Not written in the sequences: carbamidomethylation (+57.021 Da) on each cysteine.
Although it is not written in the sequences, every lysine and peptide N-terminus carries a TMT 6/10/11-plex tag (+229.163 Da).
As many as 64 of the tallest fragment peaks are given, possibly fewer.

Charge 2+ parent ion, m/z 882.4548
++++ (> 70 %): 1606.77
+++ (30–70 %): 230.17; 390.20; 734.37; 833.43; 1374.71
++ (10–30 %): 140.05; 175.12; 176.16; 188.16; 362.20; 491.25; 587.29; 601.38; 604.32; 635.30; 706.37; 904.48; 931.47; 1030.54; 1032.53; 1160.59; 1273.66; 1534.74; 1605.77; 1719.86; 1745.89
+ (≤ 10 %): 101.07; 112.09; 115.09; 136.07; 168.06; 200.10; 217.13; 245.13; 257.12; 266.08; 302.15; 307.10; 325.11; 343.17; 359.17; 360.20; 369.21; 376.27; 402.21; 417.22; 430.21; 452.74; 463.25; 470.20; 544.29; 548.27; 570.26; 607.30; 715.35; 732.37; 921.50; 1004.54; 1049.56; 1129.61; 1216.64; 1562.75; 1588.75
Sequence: CTGSVVAQQPFGGAR
Probability correct: 0.99
Molecular formula: C72[13C]4H123N22[15N]O23S | Precursor mass error: -2.1 ppm | Bond coverage: 11 of 14 | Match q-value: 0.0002 | Source protein: Multifunctional fusion protein (NEMVEDRAFT_v1g186547, A7S7A5)
Explained peaks:
y1 +R	175.12
y4 +GGA	360.20
y6 +PF	604.32
y7 +Q	732.37
y9 +AQ	931.47
y10 +V	1030.54
y11 +V	1129.61
y12 +S	1216.64
y13 +G	1273.66
y14 +T	1374.71
b1 +C	390.20
b2 +T	491.25
b3 +G	548.27
b4 +S	635.30
b5 +V	734.37
b6 +V	833.43
b7 +A	904.48
b8 +Q	1032.53
b9 +Q	1160.59
y4-NH3	343.17
y6-NH3	587.29
y7-NH3	715.35
a1	362.20
a2	463.25
a4	607.30
a5	706.37
a8	1004.54
internal AQ	200.10
internal PF-CO	217.13
internal PF	245.13
internal QQ	257.12
internal PFG	302.15
internal PFGG	359.17
internal QPFG	430.21
immonium Q	101.07
immonium R-NH3	112.09
tag ion	230.17

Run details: Species sampled: Nematostella vectensis. Conditions of this sample: material: decellularized mesoglea (extracellular matrix). Cleavage enzyme: trypsin. The instrument used was Q Exactive.